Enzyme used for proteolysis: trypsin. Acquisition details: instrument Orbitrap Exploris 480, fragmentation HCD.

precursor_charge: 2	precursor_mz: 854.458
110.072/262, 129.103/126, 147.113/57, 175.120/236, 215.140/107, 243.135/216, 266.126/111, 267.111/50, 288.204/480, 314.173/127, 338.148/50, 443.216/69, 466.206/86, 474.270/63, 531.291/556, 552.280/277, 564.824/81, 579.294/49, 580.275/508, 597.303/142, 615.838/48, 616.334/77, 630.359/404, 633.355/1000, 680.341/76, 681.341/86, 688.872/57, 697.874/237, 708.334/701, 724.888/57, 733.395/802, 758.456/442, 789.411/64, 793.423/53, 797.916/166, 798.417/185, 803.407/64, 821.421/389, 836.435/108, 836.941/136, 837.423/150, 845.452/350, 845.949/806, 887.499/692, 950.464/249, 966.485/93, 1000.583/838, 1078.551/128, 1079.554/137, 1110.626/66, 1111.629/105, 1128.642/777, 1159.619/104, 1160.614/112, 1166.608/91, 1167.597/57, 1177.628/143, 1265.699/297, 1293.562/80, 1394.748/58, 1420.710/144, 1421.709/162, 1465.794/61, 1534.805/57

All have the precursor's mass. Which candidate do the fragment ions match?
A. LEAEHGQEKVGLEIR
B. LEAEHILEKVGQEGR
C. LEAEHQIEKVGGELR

(C)

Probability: 99%
Labelled peaks:
| m/z | ion |
|---|---|
| 110.072 | H immonium |
| 175.120 | y(1) |
| 215.140 | a(2) |
| 243.135 | b(2) |
| 266.126 | internal HQ |
| 267.111 | internal EH |
| 288.204 | y(2) |
| 314.173 | b(3) |
| 338.148 | internal AEH |
| 443.216 | b(4) |
| 466.206 | internal AEHQ |
| 474.270 | y(4) |
| 531.291 | y(5) |
| 552.280 | a(5) |
| 564.824 | y(10) 2+ |
| 580.275 | b(5) |
| 630.359 | y(6) |
| 633.355 | y(11) 2+ |
| 680.341 | a(6) |
| 688.872 | y(12)-H2O 2+ |
| 697.874 | y(12) 2+ |
| 708.334 | b(6) |
| 724.888 | y(13)-NH3 2+ |
| 733.395 | y(13) 2+ |
| 758.456 | y(7) |
| 789.411 | y(14)-NH3 2+ |
| 793.423 | a(7) |
| 797.916 | y(14) 2+ |
| 798.417 | y(14) 2+ M+1 |
| 803.407 | b(7)-H2O |
| 821.421 | b(7) |
| 845.452 | parent-H2O 2+ |
| 845.949 | parent-NH3 2+ |
| 887.499 | y(8) |
| 950.464 | b(8) |
| 1000.583 | y(9) |
| 1078.551 | b(9) |
| 1079.554 | b(9) M+1 |
| 1110.626 | y(10)-H2O |
| 1128.642 | y(10) |
| 1159.619 | b(10)-H2O |
| 1160.614 | b(10)-H2O M+1 |
| 1177.628 | b(10) |
| 1265.699 | y(11) |
| 1394.748 | y(12) |
| 1420.710 | b(13) |
| 1421.709 | b(13) M+1 |
| 1465.794 | y(13) |